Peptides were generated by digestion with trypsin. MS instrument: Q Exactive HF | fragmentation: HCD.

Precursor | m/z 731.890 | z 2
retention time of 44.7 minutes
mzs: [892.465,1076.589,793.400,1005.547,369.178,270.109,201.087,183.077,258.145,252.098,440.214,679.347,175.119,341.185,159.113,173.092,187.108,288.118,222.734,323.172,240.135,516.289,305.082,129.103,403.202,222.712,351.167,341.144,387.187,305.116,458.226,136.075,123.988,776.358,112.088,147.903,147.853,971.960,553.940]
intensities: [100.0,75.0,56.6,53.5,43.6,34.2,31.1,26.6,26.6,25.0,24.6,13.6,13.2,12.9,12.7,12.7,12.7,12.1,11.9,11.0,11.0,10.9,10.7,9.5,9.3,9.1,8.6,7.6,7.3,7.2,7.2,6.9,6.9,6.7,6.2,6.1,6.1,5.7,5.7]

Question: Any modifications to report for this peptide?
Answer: Negative.

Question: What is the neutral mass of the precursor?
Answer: 1461.765 Da. Working: subtract the proton mass 1.00728 from the m/z, then multiply by 2.

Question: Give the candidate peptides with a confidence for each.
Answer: EASVAIVNYINNR
Reliability: very strong
Could also be: -

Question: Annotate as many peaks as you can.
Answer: [(112.09, "imm R-17"), (136.08, "imm Y"), (159.11, "int(SV-28)"), (173.09, "a2"), (175.12, "y1"), (183.08, "b2-18"), (187.11, "int(SV)"), (201.09, "b2"), (240.14, "int(ASV-18)"), (258.15, "int(ASV)"), (270.11, "b3-18"), (288.12, "b3"), (369.18, "b4-18"), (387.19, "b4"), (403.20, "y3"), (440.21, "b5-18"), (458.23, "b5"), (516.29, "y4"), (679.35, "y5"), (776.36, "y6-17"), (793.40, "y6"), (892.47, "y7"), (1005.55, "y8"), (1076.59, "y9")]

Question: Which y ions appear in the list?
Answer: y1, y3, y4, y5, y6, y7, y8 and y9.

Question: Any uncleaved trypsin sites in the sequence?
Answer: Count: 0.

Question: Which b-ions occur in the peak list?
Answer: b2, b3, b4 and b5.

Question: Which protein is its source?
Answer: Uncharacterized protein (SMACR_06414, A0A8S8ZIA6), residues 62 to 74.